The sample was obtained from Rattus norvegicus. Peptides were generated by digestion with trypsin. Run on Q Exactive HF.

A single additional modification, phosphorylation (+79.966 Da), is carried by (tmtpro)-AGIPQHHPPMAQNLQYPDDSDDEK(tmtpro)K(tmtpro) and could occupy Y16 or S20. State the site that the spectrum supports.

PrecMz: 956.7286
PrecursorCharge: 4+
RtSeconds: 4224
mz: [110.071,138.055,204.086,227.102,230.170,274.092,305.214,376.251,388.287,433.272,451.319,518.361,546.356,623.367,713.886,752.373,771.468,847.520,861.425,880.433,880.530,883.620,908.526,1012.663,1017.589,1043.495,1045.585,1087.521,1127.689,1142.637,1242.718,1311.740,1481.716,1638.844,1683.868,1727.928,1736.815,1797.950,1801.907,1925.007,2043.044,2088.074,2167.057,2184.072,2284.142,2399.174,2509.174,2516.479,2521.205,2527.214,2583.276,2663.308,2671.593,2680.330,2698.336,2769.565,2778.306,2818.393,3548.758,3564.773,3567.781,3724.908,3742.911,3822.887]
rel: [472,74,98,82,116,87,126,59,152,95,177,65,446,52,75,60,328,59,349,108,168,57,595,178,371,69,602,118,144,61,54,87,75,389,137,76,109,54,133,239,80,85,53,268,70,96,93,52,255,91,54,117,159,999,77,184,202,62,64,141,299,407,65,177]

The position is S20, as in (tmtpro)-AGIPQHHPPMAQNLQYPDDS(ph)DDEK(tmtpro)K(tmtpro). Judged by y9 at 1736.815 and b16 at 2088.074, the fit is to S20 and not to Y16.

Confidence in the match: very high
Peak identities: 110.071 = imm H, 305.214 = whole tag, 376.251 = b1, 433.272 = b2, 451.319 = y1, 518.361 = a3, 546.356 = b3, 713.886 = y7-H3PO4^2, 771.468 = b5, 880.530 = a6, 883.620 = y2, 908.526 = b6, 1012.663 = y3, 1017.589 = a7, 1045.585 = b7, 1127.689 = y4, 1142.637 = b8, 1242.718 = y5, 1311.740 = y6-H3PO4, 1638.844 = y9-H3PO4, 1683.868 = b13, 1736.815 = y9, 1801.907 = y10-H3PO4, 1925.007 = b15, 2043.044 = y12-H3PO4, 2088.074 = b16, 2818.393 = y19-H3PO4